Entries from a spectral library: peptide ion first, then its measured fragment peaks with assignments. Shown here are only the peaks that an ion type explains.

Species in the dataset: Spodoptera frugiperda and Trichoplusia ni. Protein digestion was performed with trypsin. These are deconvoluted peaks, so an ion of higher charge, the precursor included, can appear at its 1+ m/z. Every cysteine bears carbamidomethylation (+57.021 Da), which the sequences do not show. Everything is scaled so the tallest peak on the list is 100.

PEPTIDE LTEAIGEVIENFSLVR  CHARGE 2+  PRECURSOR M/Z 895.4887
#1 175.119: 3 y1
#2 215.140: 10 b2
#3 302.135: 12 int TEA
#4 326.172: 5 b3-H2O
#5 344.181: 4 b3
#6 415.219: 16 b4
#7 735.420: 5 y6
#8 864.455: 9 y7
#9 977.540: 22 y8
#10 1076.613: 19 y9
#11 1205.672: 5 y10
#12 1262.678: 100 y11
#13 1375.761: 14 y12
Probability correct: 0.99

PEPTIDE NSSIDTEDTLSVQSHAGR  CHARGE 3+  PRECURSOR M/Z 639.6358
#1 173.128: 12 int SI-CO
#2 174.087: 32 a2
#3 201.123: 8 int SI
#4 202.082: 44 b2
#5 232.141: 8 y2
#6 271.104: 13 b3-H2O
#7 303.177: 11 y3
#8 655.327: 48 y6
#9 749.343: 11 y14-H2O^2
#10 754.401: 25 y7
#11 841.425: 100 y8
#12 954.507: 24 y9
#13 1055.560: 13 y10
#14 1170.600: 15 y11
#15 1244.555: 9 b12-H2O
#16 1515.707: 40 y14
Probability correct: 0.99